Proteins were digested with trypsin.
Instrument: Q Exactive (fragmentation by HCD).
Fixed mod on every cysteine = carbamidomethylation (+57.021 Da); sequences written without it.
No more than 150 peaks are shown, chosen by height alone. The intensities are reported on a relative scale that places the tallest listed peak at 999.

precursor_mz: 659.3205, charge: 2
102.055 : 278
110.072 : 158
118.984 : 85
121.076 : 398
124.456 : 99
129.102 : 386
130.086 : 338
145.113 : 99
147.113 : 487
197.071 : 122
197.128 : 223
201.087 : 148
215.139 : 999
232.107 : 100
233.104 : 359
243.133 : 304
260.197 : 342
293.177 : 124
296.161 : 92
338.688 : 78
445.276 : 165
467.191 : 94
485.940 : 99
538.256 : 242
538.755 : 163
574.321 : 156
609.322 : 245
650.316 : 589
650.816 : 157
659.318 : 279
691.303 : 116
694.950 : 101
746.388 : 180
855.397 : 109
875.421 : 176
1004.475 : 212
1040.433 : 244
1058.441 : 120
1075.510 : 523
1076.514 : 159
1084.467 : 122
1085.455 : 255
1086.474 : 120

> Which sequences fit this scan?
ELAEEHYGELK
Estimated confidence: 0.99
Other possibilities: none in contention

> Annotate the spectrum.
{"102.055": "a1", "110.072": "immonium H", "129.102": "y1-H2O", "130.086": "y1-NH3", "147.113": "y1", "201.087": "internal AE", "215.139": "a2", "243.133": "b2", "260.197": "y2", "296.161": "b3-H2O", "467.191": "internal AEEH", "538.256": "y9 2+", "538.755": "y9 2+ isotope", "609.322": "y5", "650.316": "p-H2O 2+", "650.816": "p-H2O 2+ isotope", "659.318": "p 2+", "691.303": "b6-H2O", "746.388": "y6", "875.421": "y7", "1004.475": "y8", "1040.433": "b9-H2O", "1058.441": "b9", "1075.510": "y9", "1076.514": "y9 isotope"}

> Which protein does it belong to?
Nucleoside diphosphate kinase (PHYPA_017259, A0A2K1JLK6), residues 117 to 127 (shared; other genes: 2).

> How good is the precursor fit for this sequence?
The expected m/z is 659.3197, making the error +1.2 ppm.

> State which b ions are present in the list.
b2 and b9.